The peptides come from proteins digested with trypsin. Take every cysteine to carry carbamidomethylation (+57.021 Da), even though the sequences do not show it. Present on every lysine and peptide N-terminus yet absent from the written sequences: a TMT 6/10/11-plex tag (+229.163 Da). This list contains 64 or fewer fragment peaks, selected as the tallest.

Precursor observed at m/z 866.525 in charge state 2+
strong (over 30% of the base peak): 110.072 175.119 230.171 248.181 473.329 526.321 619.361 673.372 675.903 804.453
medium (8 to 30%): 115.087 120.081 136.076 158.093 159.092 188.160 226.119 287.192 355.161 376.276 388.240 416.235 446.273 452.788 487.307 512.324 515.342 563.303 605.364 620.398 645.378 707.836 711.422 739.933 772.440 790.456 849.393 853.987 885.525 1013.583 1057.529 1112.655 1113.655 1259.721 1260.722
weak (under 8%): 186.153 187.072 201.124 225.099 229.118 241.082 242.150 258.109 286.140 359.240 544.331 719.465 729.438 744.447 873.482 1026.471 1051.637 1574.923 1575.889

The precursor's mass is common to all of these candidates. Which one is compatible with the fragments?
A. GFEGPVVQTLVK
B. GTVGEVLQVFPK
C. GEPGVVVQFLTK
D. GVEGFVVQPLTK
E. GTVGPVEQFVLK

B fits best. Count of matched b and y ions: 3 for A, 14 for B, 3 for C, 2 for D and 5 for E.

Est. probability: 99%
Marked peaks: [(120.081, "F immonium"), (230.171, "cleaved tag"), (286.140, "int. VGE"), (287.192, "b1"), (376.276, "y1"), (388.240, "b2"), (473.329, "y2"), (487.307, "b3"), (526.321, "b4-18"), (544.331, "b4"), (620.398, "y3"), (645.378, "a5"), (673.372, "b5"), (719.465, "y4"), (744.447, "a6"), (772.440, "b6"), (885.525, "b7"), (1013.583, "b8"), (1112.655, "b9"), (1113.655, "b9 iso1"), (1259.721, "b10"), (1260.722, "b10 iso1")]